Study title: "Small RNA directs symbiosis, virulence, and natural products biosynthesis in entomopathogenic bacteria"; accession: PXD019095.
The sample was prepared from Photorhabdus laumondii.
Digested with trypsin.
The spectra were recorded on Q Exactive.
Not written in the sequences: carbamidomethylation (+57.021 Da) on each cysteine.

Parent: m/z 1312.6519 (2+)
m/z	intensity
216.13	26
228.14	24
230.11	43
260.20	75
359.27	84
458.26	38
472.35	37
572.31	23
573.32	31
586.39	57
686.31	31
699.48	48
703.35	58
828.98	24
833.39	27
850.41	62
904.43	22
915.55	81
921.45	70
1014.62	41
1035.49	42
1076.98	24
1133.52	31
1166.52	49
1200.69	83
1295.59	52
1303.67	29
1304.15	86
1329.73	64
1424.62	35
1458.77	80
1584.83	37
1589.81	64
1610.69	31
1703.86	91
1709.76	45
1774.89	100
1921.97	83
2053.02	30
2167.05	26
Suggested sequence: SKLENMFANMEEGEVSELNIVLK, probability 99%
Modifications: none
Chemical formula: C113H186N28O39S2
Precursor error: +0.7 ppm
Organism: Photorhabdus laumondii
Neutral mass: 2623.289 Da
Peak identities: [(216.13, "b2"), (228.14, "LN internal"), (260.20, "y2"), (359.27, "y3"), (458.26, "b4"), (472.35, "y4"), (572.31, "b5"), (586.39, "y5"), (686.31, "b6-NH3"), (699.48, "y6"), (703.35, "b6"), (833.39, "b7-NH3"), (850.41, "b7"), (904.43, "b8-NH3"), (915.55, "y8"), (921.45, "b8"), (1014.62, "y9"), (1035.49, "b9"), (1076.98, "b19(2+)"), (1133.52, "b20(2+)"), (1200.69, "y11"), (1295.59, "b11"), (1304.15, "p-NH3(2+)"), (1329.73, "y12"), (1424.62, "b12"), (1458.77, "y13"), (1589.81, "y14"), (1610.69, "b14"), (1703.86, "y15"), (1709.76, "b15"), (1774.89, "y16"), (1921.97, "y17"), (2053.02, "y18"), (2167.05, "y19")]